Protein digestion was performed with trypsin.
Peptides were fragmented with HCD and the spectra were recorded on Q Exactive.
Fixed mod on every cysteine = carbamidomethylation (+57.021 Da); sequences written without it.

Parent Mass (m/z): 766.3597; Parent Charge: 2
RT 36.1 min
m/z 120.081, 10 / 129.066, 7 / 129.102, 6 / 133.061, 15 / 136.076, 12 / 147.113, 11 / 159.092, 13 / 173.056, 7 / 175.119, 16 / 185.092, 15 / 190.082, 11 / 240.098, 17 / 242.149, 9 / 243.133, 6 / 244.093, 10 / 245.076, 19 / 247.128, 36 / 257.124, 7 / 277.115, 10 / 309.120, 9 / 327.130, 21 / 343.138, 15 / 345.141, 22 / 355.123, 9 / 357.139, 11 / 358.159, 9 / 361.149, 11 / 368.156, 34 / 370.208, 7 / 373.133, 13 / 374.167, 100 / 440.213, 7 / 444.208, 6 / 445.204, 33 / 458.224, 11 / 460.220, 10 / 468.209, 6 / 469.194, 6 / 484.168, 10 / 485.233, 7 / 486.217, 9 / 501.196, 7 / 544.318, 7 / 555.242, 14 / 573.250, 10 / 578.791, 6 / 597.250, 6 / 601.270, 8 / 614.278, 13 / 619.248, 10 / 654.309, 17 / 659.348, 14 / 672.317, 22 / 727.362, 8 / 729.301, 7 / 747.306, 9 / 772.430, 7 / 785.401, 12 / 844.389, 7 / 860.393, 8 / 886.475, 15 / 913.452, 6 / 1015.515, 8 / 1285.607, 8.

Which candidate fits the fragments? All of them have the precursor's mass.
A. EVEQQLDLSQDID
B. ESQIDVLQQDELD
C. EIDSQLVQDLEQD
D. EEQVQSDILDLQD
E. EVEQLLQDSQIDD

B (ESQIDVLQQDELD). Tally of matched b and y ions: 6 for A, 11 for B, 7 for C, 2 for D and 2 for E.

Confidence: 0.99
Annotation:
y_2 247.128
b_3-H2O 327.130
b_3 345.141
int(QDE-H2O) 355.123
y_3-H2O 358.159
int(LQQ) 370.208
int(QDE) 373.133
b_4-H2O 440.213
int(SQID) 444.208
b_4 458.224
int(LQQD) 485.233
int(QDEL) 486.217
int(QQDE) 501.196
b_5-H2O 555.242
b_5 573.250
y_5 619.248
b_6-H2O 654.309
b_6 672.317
y_6-H2O 729.301
y_6 747.306
b_7 785.401
y_7 860.393
b_8 913.452
b_11 1285.607